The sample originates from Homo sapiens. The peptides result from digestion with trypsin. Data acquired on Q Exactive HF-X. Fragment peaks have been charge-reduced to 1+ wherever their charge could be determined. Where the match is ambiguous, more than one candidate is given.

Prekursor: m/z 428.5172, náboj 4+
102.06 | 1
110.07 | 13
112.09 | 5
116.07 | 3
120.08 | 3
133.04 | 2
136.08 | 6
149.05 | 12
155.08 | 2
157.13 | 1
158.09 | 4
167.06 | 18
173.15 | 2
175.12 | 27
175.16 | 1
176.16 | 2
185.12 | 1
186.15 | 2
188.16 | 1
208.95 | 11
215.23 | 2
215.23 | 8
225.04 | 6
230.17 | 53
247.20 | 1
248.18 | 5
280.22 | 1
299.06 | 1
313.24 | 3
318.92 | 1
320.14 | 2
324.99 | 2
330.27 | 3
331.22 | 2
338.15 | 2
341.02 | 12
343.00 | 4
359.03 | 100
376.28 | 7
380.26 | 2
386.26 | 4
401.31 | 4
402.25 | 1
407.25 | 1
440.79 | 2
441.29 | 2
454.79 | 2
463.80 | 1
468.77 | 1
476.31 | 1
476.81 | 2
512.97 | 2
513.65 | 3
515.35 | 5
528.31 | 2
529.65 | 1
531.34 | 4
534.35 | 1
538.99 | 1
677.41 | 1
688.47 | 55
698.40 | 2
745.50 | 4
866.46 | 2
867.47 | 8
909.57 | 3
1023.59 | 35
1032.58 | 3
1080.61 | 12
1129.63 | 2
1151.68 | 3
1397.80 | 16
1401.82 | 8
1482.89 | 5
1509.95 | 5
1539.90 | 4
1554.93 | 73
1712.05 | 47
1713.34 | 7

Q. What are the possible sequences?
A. [TMT6plex]-TK[TMT6plex]GYDGVK[TMT6plex]R
Reliability: 99%
Alternative assignments: none

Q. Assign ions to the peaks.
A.
175.12  y1
402.25  y5++
331.22  b1
745.50  b3
454.79  b4++
1023.59  b5
1080.61  b6
158.09  y1-NH3
515.35  y2-NH3
112.09  imm R-NH3
136.08  imm Y
230.17  whole tag

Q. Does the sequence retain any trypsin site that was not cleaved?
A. 2 in total, after K2 and K8.